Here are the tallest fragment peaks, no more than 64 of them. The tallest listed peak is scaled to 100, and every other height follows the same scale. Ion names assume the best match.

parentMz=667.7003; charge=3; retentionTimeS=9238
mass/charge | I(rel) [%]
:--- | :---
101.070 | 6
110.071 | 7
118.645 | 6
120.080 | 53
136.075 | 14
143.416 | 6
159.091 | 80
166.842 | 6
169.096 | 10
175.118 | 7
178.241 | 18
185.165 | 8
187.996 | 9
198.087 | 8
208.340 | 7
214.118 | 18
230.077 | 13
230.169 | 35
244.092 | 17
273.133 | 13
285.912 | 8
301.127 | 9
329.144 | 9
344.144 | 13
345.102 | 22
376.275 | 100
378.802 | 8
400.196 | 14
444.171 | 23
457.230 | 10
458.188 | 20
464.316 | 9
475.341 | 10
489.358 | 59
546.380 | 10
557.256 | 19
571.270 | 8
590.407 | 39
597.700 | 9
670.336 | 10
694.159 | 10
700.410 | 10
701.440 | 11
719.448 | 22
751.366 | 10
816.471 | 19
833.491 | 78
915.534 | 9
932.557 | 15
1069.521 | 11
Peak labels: 376.275 is y1, 159.091 is Imm-W, 833.491 is y5, 489.358 is y2, 590.407 is y3, 230.169 is whole tag, 444.171 is b4, 345.102 is int NDD, 719.448 is y4, 458.188 is int NDDI, 816.471 is y5-NH3, 557.256 is b5, 214.118 is b2, 244.092 is int NE, 932.557 is y6, 400.196 is int VNW, 344.144 is int DDI, 230.077 is int ND, 273.133 is int NW-CO, 701.440 is y4-H2O, 1069.521 is b9, 457.230 is int DDII, 670.336 is b6, 329.144 is b3, 301.127 is int NW, 915.534 is y6-NH3
Assignment: VNDDIIVNWVNETLK[TMT6plex] - almost certain, 99%
Modifications: a TMT 6/10/11-plex tag on K15
Monoisotopic mass: 2000.0781 Da
Precursor mass error: +0.5 ppm
Backbone bonds with an ion: 11 of 14
Source protein: Lymphocyte cytosolic protein 1 (LCP1, A0ABI7ZKA3)
Position in protein: 640-654
Measured neutral mass: 2000.079 Da
Order not fixed by the main ion series: V1-N2, V7-W9

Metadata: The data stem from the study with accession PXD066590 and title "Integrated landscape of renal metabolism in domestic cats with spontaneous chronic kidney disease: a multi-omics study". The sample derives from Felis catus. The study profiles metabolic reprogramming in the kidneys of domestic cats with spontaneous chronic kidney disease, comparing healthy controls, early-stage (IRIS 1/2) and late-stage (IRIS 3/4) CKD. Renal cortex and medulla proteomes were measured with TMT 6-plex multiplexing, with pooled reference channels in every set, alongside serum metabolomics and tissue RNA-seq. Digestion protease: trypsin. Instrument used: Orbitrap Fusion Lumos.